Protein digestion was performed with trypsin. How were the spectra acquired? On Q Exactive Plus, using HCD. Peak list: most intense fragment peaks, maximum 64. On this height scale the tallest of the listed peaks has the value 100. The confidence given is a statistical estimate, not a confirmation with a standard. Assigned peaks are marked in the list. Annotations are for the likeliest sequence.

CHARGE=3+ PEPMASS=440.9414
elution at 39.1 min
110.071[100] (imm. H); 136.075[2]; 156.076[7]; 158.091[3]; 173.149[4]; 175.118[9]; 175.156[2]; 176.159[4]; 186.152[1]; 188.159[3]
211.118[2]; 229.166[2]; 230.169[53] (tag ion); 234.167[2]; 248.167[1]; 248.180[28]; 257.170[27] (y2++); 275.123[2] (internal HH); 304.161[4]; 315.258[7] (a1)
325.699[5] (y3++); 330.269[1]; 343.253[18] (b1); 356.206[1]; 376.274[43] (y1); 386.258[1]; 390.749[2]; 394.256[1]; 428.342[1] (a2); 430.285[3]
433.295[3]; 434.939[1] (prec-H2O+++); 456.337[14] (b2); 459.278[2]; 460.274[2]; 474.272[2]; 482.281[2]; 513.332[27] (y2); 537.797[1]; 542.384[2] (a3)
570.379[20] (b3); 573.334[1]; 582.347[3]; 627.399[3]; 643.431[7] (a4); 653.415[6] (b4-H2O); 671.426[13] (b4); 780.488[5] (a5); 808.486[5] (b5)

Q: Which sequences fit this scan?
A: (+229.16)-LLNTHHK(+229.16)
Match confidence: secure, 99%
Lower-ranked matches: -

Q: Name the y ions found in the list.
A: y1, y2 and y3.